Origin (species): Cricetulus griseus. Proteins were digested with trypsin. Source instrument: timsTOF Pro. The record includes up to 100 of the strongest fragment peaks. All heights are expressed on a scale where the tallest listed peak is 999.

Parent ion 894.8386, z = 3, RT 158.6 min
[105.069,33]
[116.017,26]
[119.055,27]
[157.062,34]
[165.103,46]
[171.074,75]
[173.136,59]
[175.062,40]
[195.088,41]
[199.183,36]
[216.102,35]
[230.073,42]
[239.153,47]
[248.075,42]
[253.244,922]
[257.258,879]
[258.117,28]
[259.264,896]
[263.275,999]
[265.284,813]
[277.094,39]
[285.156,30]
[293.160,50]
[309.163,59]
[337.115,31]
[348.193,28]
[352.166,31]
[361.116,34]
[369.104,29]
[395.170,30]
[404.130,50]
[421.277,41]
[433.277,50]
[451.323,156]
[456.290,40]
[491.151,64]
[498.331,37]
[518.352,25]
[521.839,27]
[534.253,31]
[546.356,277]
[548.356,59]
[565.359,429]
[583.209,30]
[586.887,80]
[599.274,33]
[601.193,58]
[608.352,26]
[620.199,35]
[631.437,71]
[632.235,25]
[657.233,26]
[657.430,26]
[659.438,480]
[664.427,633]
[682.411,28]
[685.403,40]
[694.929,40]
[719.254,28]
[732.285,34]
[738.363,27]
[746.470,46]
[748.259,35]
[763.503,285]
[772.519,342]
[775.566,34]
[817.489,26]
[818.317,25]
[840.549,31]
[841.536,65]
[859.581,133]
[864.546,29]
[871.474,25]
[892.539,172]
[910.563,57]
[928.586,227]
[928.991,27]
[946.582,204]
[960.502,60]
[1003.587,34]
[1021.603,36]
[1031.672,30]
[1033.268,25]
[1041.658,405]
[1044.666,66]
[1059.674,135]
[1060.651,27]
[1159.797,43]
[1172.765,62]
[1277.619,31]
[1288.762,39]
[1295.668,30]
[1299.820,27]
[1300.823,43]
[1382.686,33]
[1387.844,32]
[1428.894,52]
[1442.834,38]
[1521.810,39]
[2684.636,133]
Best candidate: (tmtpro)-GAIILSSLLQSC(cam)DQEVVNK(tmtpro)
Confidence: very strong, 99%
Formula: C104[13C]14H202N26[15N]4O37S | Error: +0.8 ppm | Explained intensity: 36% | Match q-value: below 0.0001 | Precursor neutral mass: 2681.494 Da
Peaks accounted for: b2 at 433.277, y1 at 451.323, QSC(cam)D internal at 491.151, a3 at 518.352, b3 at 546.356, y2 at 565.359, b4 at 659.438, y3 at 664.427, y4-17 at 746.470, y4 at 763.503, b5 at 772.519, b6-18 at 841.536, y5 at 892.539, b7-18 at 928.586, b7 at 946.582, y6-17 at 1003.587, a8 at 1031.672, b8-18 at 1041.658, b8 at 1059.674, b9 at 1172.765, y8 at 1295.668, b10 at 1300.823, y9 at 1382.686, b11 at 1387.844